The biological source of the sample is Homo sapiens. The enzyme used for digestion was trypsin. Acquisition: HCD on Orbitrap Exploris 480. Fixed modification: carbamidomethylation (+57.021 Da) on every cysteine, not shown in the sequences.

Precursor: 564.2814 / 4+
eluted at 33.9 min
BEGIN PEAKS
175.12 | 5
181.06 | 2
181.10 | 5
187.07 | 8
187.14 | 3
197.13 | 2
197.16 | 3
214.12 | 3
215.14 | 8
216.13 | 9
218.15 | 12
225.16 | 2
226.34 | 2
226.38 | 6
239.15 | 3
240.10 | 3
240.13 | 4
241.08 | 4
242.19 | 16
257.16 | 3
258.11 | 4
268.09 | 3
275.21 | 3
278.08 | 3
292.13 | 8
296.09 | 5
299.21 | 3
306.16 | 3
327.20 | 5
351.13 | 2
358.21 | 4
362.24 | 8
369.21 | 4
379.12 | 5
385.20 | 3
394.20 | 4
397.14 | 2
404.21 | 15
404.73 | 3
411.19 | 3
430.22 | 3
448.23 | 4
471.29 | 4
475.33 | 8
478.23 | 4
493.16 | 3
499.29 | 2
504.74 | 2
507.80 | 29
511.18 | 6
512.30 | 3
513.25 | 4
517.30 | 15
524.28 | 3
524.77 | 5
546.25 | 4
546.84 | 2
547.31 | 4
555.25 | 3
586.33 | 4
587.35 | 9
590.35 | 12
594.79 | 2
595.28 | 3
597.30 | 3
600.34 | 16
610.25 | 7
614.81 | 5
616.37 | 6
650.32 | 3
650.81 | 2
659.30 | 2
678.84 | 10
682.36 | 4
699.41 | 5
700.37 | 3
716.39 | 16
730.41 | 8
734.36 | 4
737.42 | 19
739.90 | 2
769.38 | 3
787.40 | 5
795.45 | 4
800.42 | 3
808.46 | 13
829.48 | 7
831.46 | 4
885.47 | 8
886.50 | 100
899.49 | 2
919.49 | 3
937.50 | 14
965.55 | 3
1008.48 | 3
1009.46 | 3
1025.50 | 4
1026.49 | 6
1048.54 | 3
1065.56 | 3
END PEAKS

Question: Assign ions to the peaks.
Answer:
mz,ion
239.15,b2-H2O
240.10,internal Q[-17.0265]GA
240.13,b2-NH3
257.16,b2
275.21,y2
292.13,internal GAY
358.21,b3
362.24,y3
369.21,y6^2
385.20,b7-H2O^2
394.20,b7^2
404.73,y7^2
471.29,b4
475.33,y4
478.23,b9^2
504.74,b10-H2O^2
524.28,y9-H2O^2
524.77,y9-NH3^2
586.33,b5
590.35,y5
595.28,b11^2
614.81,y10^2
659.30,b12^2
678.84,y12^2
682.36,b6-H2O
700.37,b6
734.36,y13^2
737.42,y6
769.38,b7-H2O
787.40,b7
808.46,y7
919.49,y8-H2O
937.50,y8
1008.48,b10-H2O
1009.46,b10-NH3
1026.49,b10
1048.54,y9-NH3
1065.56,y9

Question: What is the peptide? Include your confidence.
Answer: KQTIDNSQ[-17.0265]GAYQEAFDISKK
Estimated confidence: strong, 90%

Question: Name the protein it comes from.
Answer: 14-3-3 protein theta (YWHAQ, P27348), residues 139 to 158.

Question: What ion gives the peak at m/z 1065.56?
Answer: Identity of m/z 1065.56: y9 - the last 9 residues (QEAFDISKK), charge 1+.